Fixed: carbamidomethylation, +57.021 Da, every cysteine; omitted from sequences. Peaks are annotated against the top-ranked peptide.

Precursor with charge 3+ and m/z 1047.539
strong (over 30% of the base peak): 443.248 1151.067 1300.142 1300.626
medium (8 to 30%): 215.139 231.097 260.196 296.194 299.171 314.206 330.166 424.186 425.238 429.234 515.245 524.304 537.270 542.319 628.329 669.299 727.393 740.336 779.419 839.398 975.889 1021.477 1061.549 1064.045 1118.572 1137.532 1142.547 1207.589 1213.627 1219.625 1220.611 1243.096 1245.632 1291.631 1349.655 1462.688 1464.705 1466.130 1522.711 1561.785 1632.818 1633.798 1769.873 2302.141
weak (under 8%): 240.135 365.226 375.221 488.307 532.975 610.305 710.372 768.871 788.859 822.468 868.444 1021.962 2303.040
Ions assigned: 1151.067 -> y21(2+), 443.248 -> b4, 1300.142 -> y24(2+), 1462.688 -> y13, 231.097 -> TE internal, 1207.589 -> y22(2+), 1219.625 -> y11, 1349.655 -> y25(2+), 425.238 -> b4-18, 1118.572 -> y10, 727.393 -> b7, 260.196 -> y2, 1061.549 -> y9, 1464.705 -> y27(2+), 1142.547 -> y21-17(2+), 330.166 -> TEV internal, 779.419 -> y6, 1291.631 -> y24-17(2+), 669.299 -> PFSAEH internal, 314.206 -> b3, 1561.785 -> y14, 1769.873 -> y16, 1243.096 -> y23(2+), 1632.818 -> y15, 215.139 -> IT internal, 299.171 -> NAL internal, 296.194 -> b3-18, 524.304 -> b5-18, 542.319 -> b5, 610.305 -> y11(2+), 488.307 -> y4, 822.468 -> b8-18, 710.372 -> b7-17, 375.221 -> y3
Candidate sequences:
1) VITEVNALPFSAEHAVNETGPGQYQLDLK (prob. 99%)
Mods: none | Calculated monoisotopic mass: 3139.5826 Da | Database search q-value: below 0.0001 | Protein match: Purine nucleoside phosphorylase (BATR1942_05480, A0ABN3Z8Z6) | Species: Bacillus atrophaeus | Order taken from the database: V1-I2, P9-E13, N17-E18, P21-Q23, Y24-Q25, L28-K29

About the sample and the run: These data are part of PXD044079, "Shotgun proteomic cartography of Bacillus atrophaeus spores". The sample analysed here came from Bacillus atrophaeus ATCC 9372. Sample conditions: strain: ATCC 9372; material: spores; extract: SDS-PAGE single band, trypsin digest. Enzyme: trypsin. Instrument: Q Exactive HF.